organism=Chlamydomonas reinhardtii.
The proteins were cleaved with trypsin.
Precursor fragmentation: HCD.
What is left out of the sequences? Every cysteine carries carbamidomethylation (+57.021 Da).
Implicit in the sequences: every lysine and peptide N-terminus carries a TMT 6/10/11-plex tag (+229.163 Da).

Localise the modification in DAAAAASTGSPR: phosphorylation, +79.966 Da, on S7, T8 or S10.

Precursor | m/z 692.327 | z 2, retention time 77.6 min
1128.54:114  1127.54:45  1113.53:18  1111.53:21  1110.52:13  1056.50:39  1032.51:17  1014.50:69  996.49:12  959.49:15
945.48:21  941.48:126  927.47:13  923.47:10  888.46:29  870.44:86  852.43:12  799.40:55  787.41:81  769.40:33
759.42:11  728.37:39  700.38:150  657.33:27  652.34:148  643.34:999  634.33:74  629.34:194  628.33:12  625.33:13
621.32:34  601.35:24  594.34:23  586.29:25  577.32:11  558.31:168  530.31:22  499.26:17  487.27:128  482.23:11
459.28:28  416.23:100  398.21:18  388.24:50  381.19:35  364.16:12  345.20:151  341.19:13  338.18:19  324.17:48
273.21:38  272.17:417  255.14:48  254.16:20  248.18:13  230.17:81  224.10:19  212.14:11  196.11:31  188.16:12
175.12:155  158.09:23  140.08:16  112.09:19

There is a fit between b8 at 888.46 and b9 at 945.48 and S10, and none between b8 at 888.46 and b9 at 945.48 and T8. Agreement with b7 at 787.41, b8 at 888.46 and b9 at 945.48 is found for S10 but not for S7. The modification resides on S10; written in full, DAAAAASTGS(ph)PR.

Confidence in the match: secure, 99%
Fragment annotation:
immonium R-NH3	112.09
y1-NH3	158.09
y1	175.12
intact tag	230.17
y2-H2O	254.16
y2-NH3	255.14
y2	272.17
y3-H3PO4	341.19
b1	345.20
a2	388.24
y4-H3PO4	398.21
b2	416.23
a3	459.28
b3	487.27
y5-H3PO4	499.26
a4	530.31
b4	558.31
y6-H3PO4	586.29
a5	601.35
b5	629.34
p-H3PO4^2	643.34
y7-H3PO4	657.33
b6	700.38
y8-H3PO4	728.37
a7	759.42
b7-H2O	769.40
b7	787.41
y9-H3PO4	799.40
b8-H2O	870.44
b8	888.46
b9-H2O	927.47
y11-H3PO4	941.48
b9	945.48
b10-H3PO4	1014.50